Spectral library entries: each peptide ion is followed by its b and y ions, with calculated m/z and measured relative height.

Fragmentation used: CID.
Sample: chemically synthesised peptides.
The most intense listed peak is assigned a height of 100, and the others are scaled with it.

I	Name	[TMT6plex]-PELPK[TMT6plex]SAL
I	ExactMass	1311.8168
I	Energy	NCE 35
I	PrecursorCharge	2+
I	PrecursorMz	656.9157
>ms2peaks
327.223 : 1 <b1>; 429.287 : 3 <y6++>; 456.266 : 79 <b2>
512.334 : 28 <b5++>; 555.850 : 41 <b6++>; 569.350 : 53 <b3>
591.368 : 46 <b7++>; 647.429 : 25 <y4>; 744.482 : 100 <y5>
857.566 : 52 <y6>; 986.608 : 7 <y7>; 1023.660 : 1 <b5>

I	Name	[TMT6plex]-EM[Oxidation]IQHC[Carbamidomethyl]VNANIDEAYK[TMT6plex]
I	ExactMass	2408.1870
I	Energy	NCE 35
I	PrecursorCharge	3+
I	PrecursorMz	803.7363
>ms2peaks
359.213 : 4 <b1>; 376.276 : 34 <y1>; 442.729 : 8 <b5++>
506.248 : 4 <b2>; 522.744 : 25 <b6++>; 539.339 : 52 <y2>
541.290 : 3 <y7++>; 572.278 : 32 <b7++>; 610.376 : 42 <y3>
619.332 : 4 <b3>; 629.299 : 44 <b8++>; 633.830 : 1 <y9++>
664.818 : 61 <b9++>; 683.364 : 5 <y10++>; 721.840 : 97 <b10++>
739.419 : 49 <y4>; 747.391 : 25 <b4>; 763.380 : 5 <y11++>
778.382 : 100 <b11++>; 831.909 : 13 <y12++>; 835.895 : 35 <b12++>
854.446 : 100 <y5>; 884.450 : 16 <b5>; 895.938 : 1 <y13++>
900.416 : 42 <b13++>; 935.935 : 61 <b14++>; 967.530 : 30 <y6>
1017.467 : 27 <b15++>; 1025.998 : 3 <y15++>; 1044.480 : 4 <b6>
1081.573 : 38 <y7>; 1143.549 : 6 <b7>; 1152.610 : 15 <y8>
1266.653 : 23 <y9>; 1328.629 : 1 <b9>; 1365.721 : 8 <y10>
1525.752 : 3 <y11>

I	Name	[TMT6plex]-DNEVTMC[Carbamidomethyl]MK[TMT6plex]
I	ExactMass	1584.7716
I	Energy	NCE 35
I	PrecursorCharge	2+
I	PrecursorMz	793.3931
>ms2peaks
345.197 : 63 <b1>; 376.276 : 71 <y1>; 399.697 : 5 <y4++>
450.221 : 3 <y5++>; 459.240 : 21 <b2>; 507.316 : 28 <y2>
564.277 : 6 <y7++>; 588.283 : 64 <b3>; 667.347 : 53 <y3>
687.351 : 60 <b4>; 798.387 : 10 <y4>; 899.435 : 100 <y5>
919.439 : 21 <b6>; 998.503 : 54 <y6>; 1079.470 : 24 <b7>
1127.546 : 17 <y7>; 1210.510 : 24 <b8>; 1241.589 : 74 <y8>

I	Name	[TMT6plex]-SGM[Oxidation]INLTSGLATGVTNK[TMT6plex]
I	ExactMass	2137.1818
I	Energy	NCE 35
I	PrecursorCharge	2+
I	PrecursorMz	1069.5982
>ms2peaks
317.202 : 6 <b1>; 374.224 : 9 <b2>; 376.276 : 31 <y1>
490.319 : 28 <y2>; 516.816 : 9 <y8++>; 521.259 : 19 <b3>
591.366 : 78 <y3>; 634.343 : 16 <b4>; 690.435 : 16 <y4>
747.456 : 75 <y5>; 748.386 : 41 <b5>; 848.504 : 91 <y6>
861.470 : 38 <b6>; 919.541 : 100 <y7>; 962.518 : 38 <b7>
1032.625 : 25 <y8>; 1049.550 : 19 <b8>; 1089.646 : 62 <y9>
1106.571 : 16 <b9>; 1176.679 : 88 <y10>; 1219.655 : 44 <b10>
1277.726 : 91 <y11>; 1290.693 : 41 <b11>; 1390.810 : 34 <y12>
1391.740 : 41 <b12>; 1448.762 : 6 <b13>; 1504.853 : 47 <y13>
1547.830 : 25 <b14>; 1617.937 : 16 <y14>; 1648.878 : 6 <b15>
1762.921 : 16 <b16>; 1764.973 : 3 <y15>; 1821.994 : 3 <y16>

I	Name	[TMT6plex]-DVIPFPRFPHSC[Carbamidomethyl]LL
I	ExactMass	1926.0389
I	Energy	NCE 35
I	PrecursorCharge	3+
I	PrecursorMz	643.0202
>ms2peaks
245.186 : 3 <y2>; 345.197 : 10 <b1>; 405.217 : 5 <y3>
444.266 : 10 <b2>; 492.249 : 5 <y4>; 515.269 : 3 <y8++>
527.816 : 28 <b7++>; 557.350 : 51 <b3>; 563.795 : 18 <y9++>
601.350 : 26 <b8++>; 629.308 : 8 <y5>; 649.877 : 13 <b9++>
685.856 : 10 <y11++>; 718.406 : 100 <b10++>; 726.360 : 10 <y6>
742.398 : 3 <y12++>; 761.922 : 62 <b11++>; 791.932 : 8 <y13++>
801.471 : 13 <b5>; 841.937 : 26 <b12++>; 873.429 : 5 <y7>
898.524 : 10 <b6>; 1126.583 : 13 <y9>

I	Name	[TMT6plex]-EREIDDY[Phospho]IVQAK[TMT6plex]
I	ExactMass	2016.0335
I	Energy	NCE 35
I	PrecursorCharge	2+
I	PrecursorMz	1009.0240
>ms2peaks
359.213 : 12 <b1>; 376.276 : 24 <y1>; 447.313 : 15 <y2>
515.314 : 9 <b2>; 515.780 : 2 <y6++>; 575.371 : 18 <y3>
615.766 : 3 <b7++>; 644.357 : 10 <b3>; 672.308 : 3 <b8++>
674.440 : 14 <y4>; 721.842 : 2 <b9++>; 751.871 : 2 <y10++>
757.441 : 17 <b4>; 785.871 : 2 <b10++>; 787.524 : 7 <y5>
821.390 : 3 <b11++>; 829.921 : 17 <y11++>; 872.468 : 100 <b5>
987.494 : 95 <b6>; 1030.554 : 63 <y6>; 1145.581 : 69 <y7>
1230.524 : 5 <b7>; 1260.607 : 12 <y8>; 1343.608 : 6 <b8>
1373.692 : 10 <y9>; 1442.677 : 14 <b9>; 1502.734 : 2 <y10>
1570.735 : 11 <b10>; 1641.772 : 11 <b11>; 1658.835 : 2 <y11>

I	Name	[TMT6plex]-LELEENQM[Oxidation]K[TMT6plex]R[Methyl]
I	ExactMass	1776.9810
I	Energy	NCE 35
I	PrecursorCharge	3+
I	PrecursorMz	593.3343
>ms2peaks
189.135 : 12 <y1>; 273.700 : 10 <y2++>; 343.254 : 19 <b1>
347.218 : 3 <y3++>; 411.247 : 4 <y4++>; 468.268 : 77 <y5++>
472.297 : 69 <b2>; 532.790 : 63 <y6++>; 546.393 : 2 <y2>
585.381 : 21 <b3>; 597.311 : 3 <y7++>; 653.853 : 28 <y8++>
693.428 : 3 <y3>; 714.424 : 100 <b4>; 718.374 : 38 <y9++>
795.434 : 28 <b9++>; 821.486 : 1 <y4>; 843.466 : 82 <b5>
935.529 : 1 <y5>; 957.509 : 14 <b6>; 1085.568 : 4 <b7>

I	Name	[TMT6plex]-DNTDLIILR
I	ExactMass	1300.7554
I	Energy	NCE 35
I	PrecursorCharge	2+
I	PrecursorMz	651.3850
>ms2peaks
288.203 : 2 <y2>; 345.197 : 9 <b1>; 401.287 : 3 <y3>
459.240 : 3 <b2>; 514.371 : 3 <y4>; 560.288 : 3 <b3>
627.455 : 100 <y5>; 675.315 : 89 <b4>; 742.482 : 4 <y6>
788.399 : 25 <b5>; 843.530 : 5 <y7>; 901.483 : 40 <b6>
957.573 : 18 <y8>; 1014.567 : 27 <b7>; 1127.651 : 16 <b8>

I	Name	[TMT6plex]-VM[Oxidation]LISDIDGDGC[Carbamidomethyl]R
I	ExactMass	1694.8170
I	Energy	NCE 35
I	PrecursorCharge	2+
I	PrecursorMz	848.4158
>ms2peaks
329.239 : 9 <b1>; 392.171 : 73 <y3>; 564.219 : 100 <y5>
589.358 : 9 <b3>; 702.442 : 18 <b4>; 789.474 : 9 <b5>
792.331 : 73 <y7>; 904.501 : 36 <b6>; 994.389 : 18 <y9>
1107.474 : 9 <y10>; 1132.612 : 55 <b8>; 1304.661 : 45 <b10>

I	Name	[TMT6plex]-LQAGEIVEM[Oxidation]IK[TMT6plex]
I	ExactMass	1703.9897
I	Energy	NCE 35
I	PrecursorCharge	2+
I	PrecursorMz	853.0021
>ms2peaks
343.254 : 38 <b1>; 376.276 : 63 <y1>; 471.313 : 60 <b2>
489.360 : 25 <y2>; 542.350 : 39 <b3>; 599.371 : 19 <b4>
617.849 : 2 <y9++>; 636.395 : 24 <y3>; 681.879 : 2 <y10++>
728.414 : 100 <b5>; 765.438 : 29 <y4>; 841.498 : 45 <b6>
864.506 : 21 <y5>; 940.567 : 68 <b7>; 977.590 : 31 <y6>
1069.609 : 89 <b8>; 1106.633 : 6 <y7>; 1163.654 : 38 <y8>
1216.645 : 25 <b9>; 1234.691 : 29 <y9>; 1329.729 : 30 <b10>
1362.750 : 33 <y10>

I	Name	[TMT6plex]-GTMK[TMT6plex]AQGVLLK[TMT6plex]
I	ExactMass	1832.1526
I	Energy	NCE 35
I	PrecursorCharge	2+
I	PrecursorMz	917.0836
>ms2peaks
376.276 : 100 <y1>; 388.239 : 7 <b2>; 474.291 : 3 <b5++>
489.360 : 33 <y2>; 519.280 : 7 <b3>; 538.320 : 7 <b6++>
566.831 : 13 <b7++>; 602.444 : 63 <y3>; 616.365 : 30 <b8++>
657.947 : 17 <y8++>; 672.907 : 63 <b9++>; 701.512 : 13 <y4>
723.468 : 27 <y9++>; 729.449 : 47 <b10++>; 758.534 : 53 <y5>
773.991 : 33 <y10++>; 876.538 : 73 <b4>; 886.592 : 47 <y6>
947.575 : 27 <b5>; 957.629 : 50 <y7>; 1075.633 : 43 <b6>
1132.655 : 17 <b7>; 1231.723 : 47 <b8>; 1314.887 : 13 <y8>
1344.807 : 47 <b9>; 1445.928 : 10 <y9>; 1457.891 : 73 <b10>

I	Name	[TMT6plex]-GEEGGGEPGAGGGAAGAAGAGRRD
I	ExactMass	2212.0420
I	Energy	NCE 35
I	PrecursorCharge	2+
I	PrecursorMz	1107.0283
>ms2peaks
416.234 : 3 <b2>; 545.277 : 9 <b3>; 574.306 : 3 <y5>
659.320 : 3 <b5>; 684.840 : 9 <y17++>; 716.341 : 9 <b6>
834.893 : 12 <y21++>; 845.384 : 69 <b7>; 899.415 : 12 <y22++>
962.459 : 6 <b22++>; 963.936 : 3 <y23++>; 972.497 : 6 <y11>
999.458 : 6 <b9>; 1040.510 : 100 <b23++>; 1070.495 : 9 <b10>
1086.540 : 6 <y13>; 1312.597 : 3 <b14>; 1368.673 : 16 <y17>
1383.634 : 6 <b15>; 1511.692 : 3 <b17>; 1554.737 : 3 <y19>
1923.911 : 6 <b22>

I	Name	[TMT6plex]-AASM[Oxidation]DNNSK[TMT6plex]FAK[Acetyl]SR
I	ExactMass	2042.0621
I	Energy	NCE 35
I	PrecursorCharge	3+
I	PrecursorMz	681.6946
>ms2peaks
301.207 : 3 <b1>; 372.244 : 2 <b2>; 432.257 : 1 <y3>
459.276 : 2 <b3>; 503.294 : 2 <y4>; 504.314 : 3 <y6++>
547.830 : 2 <y7++>; 604.851 : 2 <y8++>; 650.362 : 4 <y5>
661.873 : 100 <y9++>; 697.361 : 3 <b9++>; 719.386 : 2 <y10++>
721.339 : 14 <b5>; 770.895 : 4 <b10++>; 806.414 : 3 <b11++>
836.420 : 2 <y12++>; 871.938 : 3 <y13++>; 891.466 : 5 <b12++>
934.982 : 5 <b13++>